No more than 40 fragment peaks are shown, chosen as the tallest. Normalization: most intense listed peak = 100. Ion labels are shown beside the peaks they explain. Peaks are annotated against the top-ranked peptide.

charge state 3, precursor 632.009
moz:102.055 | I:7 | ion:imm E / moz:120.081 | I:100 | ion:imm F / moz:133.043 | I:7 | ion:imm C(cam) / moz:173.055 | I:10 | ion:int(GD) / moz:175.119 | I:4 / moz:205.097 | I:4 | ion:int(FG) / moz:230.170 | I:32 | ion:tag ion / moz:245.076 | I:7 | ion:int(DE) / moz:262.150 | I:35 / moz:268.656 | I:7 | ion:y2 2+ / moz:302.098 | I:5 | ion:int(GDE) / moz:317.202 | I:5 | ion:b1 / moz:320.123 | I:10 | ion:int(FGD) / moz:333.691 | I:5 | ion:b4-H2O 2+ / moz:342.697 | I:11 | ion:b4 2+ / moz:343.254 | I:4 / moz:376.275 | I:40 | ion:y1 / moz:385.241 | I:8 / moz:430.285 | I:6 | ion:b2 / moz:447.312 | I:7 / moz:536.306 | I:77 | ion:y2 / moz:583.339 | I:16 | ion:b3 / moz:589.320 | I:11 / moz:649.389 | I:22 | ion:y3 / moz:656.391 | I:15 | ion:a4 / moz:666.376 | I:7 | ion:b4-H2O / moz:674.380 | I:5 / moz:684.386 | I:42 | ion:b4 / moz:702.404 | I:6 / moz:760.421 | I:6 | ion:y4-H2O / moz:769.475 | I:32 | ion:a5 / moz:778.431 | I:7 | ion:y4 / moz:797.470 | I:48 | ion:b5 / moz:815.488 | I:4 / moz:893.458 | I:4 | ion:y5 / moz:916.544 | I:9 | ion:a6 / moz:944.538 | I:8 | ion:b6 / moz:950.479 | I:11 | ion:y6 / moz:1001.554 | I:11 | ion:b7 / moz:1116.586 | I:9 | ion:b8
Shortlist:
1. (tmt)-SLH(ox)TLFGDELC(cam)K(tmt) (prob. 90%)
Theoretical neutral mass: 1893.0072 Da
Intensity explained: 87%
Backbone bonds with an ion: 11 of 11
Residues the ladder does not order: none

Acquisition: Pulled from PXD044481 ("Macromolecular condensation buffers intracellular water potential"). Source species: Mus musculus. The sample: material: primary lung fibroblasts; tmt channels: control, hypoosmotic, hyperosmotic, low temperature, high temperature (duplicates) mixed in one run. Protease used: trypsin. The instrument in this experiment was Q Exactive; ions were fragmented by HCD.